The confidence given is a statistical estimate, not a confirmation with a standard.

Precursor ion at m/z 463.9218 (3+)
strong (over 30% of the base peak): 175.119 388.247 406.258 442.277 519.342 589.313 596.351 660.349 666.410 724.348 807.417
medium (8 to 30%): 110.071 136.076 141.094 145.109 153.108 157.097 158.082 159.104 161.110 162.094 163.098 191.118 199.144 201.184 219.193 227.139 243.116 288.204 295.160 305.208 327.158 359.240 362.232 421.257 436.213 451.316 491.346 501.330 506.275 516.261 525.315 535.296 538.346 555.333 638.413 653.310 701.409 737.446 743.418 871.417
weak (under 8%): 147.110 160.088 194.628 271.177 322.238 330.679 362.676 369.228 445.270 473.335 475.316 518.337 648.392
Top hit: (+304.21)-TLFAM(+15.99)M(+15.99)ALR
Confidence: 99%
Elemental formula: C54[13C]7H104N15[15N]O16S2; Monoisotopic mass: 1388.7463 Da; Precursor error: -1.9 ppm; Share of listed intensity explained: 55%; Backbone bonds with an ion: 8 of 8; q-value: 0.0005; Observed mass: 1388.744 Da
Fragment matches:
y1: 175.119
y2-NH3: 271.177
y2: 288.204
y5-CH4SO++: 295.160
y5++: 327.158
y6-CH4SO++: 330.679
y3: 359.240
y6++: 362.676
b1: 406.258
y7++: 436.213
y4-CH4SO: 442.277
a2: 491.346
b2-H2O: 501.330
y4: 506.275
b2: 519.342
y5-CH4SO: 589.313
a3: 638.413
b3-H2O: 648.392
y5: 653.310
y6-CH4SO: 660.349
b3: 666.410
y6: 724.348
b4: 737.446
y7-CH4SO: 807.417
y7: 871.417

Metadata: Material from Phaeodactylum tricornutum was analysed. The sample: material: cells. Proteins were subjected to digestion with trypsin. Analysis was carried out on LTQ Orbitrap Velos.